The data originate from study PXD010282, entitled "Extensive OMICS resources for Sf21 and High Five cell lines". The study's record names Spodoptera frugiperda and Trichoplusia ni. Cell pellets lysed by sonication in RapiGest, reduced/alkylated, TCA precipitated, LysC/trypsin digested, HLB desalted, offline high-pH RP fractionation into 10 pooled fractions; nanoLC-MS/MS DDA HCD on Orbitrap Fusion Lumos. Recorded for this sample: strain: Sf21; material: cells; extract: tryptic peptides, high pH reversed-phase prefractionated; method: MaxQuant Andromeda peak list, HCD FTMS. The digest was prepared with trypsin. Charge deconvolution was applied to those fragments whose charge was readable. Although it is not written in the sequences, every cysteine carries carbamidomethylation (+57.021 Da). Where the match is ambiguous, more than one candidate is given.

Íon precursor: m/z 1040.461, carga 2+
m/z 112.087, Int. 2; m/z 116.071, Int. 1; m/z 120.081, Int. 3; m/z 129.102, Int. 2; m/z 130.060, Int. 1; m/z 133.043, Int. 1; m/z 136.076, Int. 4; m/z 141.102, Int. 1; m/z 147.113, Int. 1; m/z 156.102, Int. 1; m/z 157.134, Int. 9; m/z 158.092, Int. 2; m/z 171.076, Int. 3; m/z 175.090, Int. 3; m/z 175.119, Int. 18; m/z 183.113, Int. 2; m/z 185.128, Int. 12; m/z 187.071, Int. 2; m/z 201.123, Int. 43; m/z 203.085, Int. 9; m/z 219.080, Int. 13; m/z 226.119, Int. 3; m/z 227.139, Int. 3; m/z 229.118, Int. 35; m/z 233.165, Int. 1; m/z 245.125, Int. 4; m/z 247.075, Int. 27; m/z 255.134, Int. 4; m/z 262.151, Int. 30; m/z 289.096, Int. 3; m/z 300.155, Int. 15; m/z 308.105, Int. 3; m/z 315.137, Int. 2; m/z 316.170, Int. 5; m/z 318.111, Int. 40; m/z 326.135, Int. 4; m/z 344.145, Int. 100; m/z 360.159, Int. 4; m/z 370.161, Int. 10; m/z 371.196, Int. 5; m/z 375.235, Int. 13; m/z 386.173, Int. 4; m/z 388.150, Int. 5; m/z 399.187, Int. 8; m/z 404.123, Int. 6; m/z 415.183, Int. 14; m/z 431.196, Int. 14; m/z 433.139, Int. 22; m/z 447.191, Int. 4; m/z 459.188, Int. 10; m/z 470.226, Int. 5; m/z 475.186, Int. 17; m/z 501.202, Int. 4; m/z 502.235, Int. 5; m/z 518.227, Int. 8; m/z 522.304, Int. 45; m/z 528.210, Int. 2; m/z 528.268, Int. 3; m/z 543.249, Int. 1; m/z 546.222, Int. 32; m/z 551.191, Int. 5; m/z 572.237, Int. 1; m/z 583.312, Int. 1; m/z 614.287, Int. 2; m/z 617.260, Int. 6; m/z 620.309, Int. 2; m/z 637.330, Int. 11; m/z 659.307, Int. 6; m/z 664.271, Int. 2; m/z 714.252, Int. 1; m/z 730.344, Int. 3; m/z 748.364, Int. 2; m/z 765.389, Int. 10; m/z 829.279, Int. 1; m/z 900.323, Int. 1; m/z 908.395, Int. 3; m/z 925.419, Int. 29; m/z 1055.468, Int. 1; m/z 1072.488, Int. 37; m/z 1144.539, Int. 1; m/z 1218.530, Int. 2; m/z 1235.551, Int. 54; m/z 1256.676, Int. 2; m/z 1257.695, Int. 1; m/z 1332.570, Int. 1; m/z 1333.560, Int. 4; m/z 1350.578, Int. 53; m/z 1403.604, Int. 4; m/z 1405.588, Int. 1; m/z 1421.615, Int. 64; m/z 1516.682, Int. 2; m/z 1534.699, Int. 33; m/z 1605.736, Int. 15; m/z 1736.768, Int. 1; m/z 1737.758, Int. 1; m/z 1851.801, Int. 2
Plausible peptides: {"DIDMALADYFCQDFISR": "high, 99%"}
Modified residues: only the fixed ones | Formula: C91H134N22O30S2 | Calculated monoisotopic mass: 2078.9078 Da | Share of listed intensity explained: 86% | Bonds covered: 15 of 16 | Precursor neutral mass: 2078.907 Da
Marked peaks: 344.145 is b_3; 1421.615 is y_11; 1235.551 is y_9; 1350.578 is y_10; 522.304 is y_4; 201.123 is a_2; 318.111 is int DMA; 1072.488 is y_8; 229.118 is b_2; 1534.699 is y_12; 546.222 is b_5; 262.151 is y_2; 925.419 is y_7; 247.075 is int DM; 175.119 is y_1; 475.186 is b_4; 300.155 is int LAD; 1605.736 is y_13; 431.196 is int IDMA; 375.235 is y_3; 219.080 is int DM-CO; 185.128 is int AL; 637.330 is y_5; 765.389 is y_6; 157.134 is int AL-CO; 203.085 is int MA; 518.227 is a_5; 404.123 is int CQD; 659.307 is b_6; 551.191 is int FCQD; 316.170 is int MAL; 360.159 is int IDM; 1333.560 is y_10-NH3; 245.125 is y_2-NH3; 136.076 is imm(Y); 1403.604 is y_11-H2O; 447.191 is a_4; 326.135 is b_3-H2O; 120.081 is imm(F); 175.090 is int MA-CO; 289.096 is int CQ; 308.105 is int FC; 908.395 is y_7-NH3; 730.344 is b_7; 528.210 is b_5-H2O; 1516.682 is y_12-H2O; 158.092 is y_1-NH3; 748.364 is y_6-NH3; 1218.530 is y_9-NH3; 187.071 is int AD; 1851.801 is y_15; 620.309 is y_5-NH3; 112.087 is imm(R-NH3); 1055.468 is y_8-NH3; 1332.570 is y_10-H2O; 1737.758 is y_14 M+1; 133.043 is imm(C(cam)); 1736.768 is y_14